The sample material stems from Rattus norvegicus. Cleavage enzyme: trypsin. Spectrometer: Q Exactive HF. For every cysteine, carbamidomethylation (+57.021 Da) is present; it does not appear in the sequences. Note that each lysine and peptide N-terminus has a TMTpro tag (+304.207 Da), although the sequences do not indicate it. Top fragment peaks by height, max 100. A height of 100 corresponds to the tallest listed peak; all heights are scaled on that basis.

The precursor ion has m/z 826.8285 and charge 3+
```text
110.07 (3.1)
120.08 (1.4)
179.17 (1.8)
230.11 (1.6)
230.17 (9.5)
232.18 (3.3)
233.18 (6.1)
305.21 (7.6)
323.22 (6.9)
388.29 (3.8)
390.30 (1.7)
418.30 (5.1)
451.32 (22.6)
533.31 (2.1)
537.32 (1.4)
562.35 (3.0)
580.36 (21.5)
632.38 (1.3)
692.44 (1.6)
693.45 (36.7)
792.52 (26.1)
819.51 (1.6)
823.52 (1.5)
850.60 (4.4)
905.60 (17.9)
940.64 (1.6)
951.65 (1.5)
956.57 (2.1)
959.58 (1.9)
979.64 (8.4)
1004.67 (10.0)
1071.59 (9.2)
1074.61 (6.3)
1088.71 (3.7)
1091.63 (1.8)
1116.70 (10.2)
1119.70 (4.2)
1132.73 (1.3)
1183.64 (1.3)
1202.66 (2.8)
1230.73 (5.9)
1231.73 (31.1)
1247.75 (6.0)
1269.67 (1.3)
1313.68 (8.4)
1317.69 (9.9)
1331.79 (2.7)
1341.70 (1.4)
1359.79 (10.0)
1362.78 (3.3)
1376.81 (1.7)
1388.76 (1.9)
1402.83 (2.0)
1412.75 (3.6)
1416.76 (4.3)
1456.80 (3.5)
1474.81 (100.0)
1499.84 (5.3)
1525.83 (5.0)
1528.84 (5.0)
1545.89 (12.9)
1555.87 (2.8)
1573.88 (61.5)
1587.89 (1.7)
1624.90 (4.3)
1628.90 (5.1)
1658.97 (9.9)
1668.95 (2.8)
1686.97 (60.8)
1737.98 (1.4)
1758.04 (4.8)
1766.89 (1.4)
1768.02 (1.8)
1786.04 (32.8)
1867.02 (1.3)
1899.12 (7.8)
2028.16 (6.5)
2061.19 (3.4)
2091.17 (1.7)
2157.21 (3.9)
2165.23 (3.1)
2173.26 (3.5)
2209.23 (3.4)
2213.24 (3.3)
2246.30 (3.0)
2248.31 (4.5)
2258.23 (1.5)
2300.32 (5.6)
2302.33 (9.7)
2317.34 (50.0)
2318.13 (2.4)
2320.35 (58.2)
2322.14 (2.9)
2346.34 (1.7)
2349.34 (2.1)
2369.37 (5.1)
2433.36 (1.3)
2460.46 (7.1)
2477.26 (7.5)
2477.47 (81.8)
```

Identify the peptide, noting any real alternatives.
- LKEHDQDVLVLEK (confidence 99%)

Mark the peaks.
- H immonium, 110.07
- whole tag, 305.21
- a1, 390.30
- b1, 418.30
- y1, 451.32
- y2-H2O, 562.35
- y2, 580.36
- y3, 693.45
- y4, 792.52
- b2, 850.60
- y5, 905.60
- a3, 951.65
- b3, 979.64
- y6, 1004.67
- a4, 1088.71
- b4, 1116.70
- y7, 1119.70
- y8-NH3, 1230.73
- b5, 1231.73
- y8, 1247.75
- a6, 1331.79
- b6, 1359.79
- y9, 1362.78
- b7-H2O, 1456.80
- b7, 1474.81
- y10, 1499.84
- a8, 1545.89
- b8-H2O, 1555.87
- b8, 1573.88
- a9, 1658.97
- b9-H2O, 1668.95
- b9, 1686.97
- a10, 1758.04
- b10-H2O, 1768.02
- b10, 1786.04
- b11, 1899.12
- b12, 2028.16
- y12, 2061.19

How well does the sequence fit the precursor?
A theoretical m/z of 826.8298 puts the error at -1.5 ppm.